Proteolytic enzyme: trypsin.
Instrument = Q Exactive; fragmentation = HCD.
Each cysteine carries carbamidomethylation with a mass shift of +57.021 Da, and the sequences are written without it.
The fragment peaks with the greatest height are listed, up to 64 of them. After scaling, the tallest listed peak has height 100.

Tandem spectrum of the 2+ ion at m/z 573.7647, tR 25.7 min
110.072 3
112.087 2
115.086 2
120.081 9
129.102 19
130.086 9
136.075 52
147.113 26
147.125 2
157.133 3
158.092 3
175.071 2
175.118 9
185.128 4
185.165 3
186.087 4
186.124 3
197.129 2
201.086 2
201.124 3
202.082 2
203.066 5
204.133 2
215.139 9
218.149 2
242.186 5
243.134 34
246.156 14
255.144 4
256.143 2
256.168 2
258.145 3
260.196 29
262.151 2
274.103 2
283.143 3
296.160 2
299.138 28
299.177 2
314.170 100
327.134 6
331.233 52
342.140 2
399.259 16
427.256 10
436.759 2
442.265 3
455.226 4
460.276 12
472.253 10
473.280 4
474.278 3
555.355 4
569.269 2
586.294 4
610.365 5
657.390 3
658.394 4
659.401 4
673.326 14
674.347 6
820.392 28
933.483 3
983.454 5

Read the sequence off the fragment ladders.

The precursor, m/z 573.7647 with charge state 2+, has neutral mass 1145.515 Da.

y series, reading in from the C-terminus, initial value water plus a proton (19.018):
y1 175.118: +156.100 = R
y2 246.156: +71.038 = A
y4 472.253: +226.097 = possibly E + P
y5 586.294: +114.041 = N
y6 673.326: +87.032 = S
y7 820.392: +147.066 = F
y8 983.454: +163.062 = Y
MH+ exceeds the last y ion by 163.07, corresponding to Y

So far the sequence reads YYFSN[226.097 Da]AR, with masses in place of the unread parts.

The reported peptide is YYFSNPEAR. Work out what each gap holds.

226.097: PE, 226.095 by calculation
Calculated mass 1145.514 Da; observed 1145.515 Da.

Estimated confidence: 99%
Assignments: 112.09 -> imm R-17; 120.08 -> imm F; 136.08 -> imm Y; 158.09 -> y1-17; 175.12 -> y1; 246.16 -> y2; 299.14 -> a2; 327.13 -> b2; 455.23 -> y4-17; 472.25 -> y4; 569.27 -> y5-17; 586.29 -> y5; 673.33 -> y6; 820.39 -> y7; 983.45 -> y8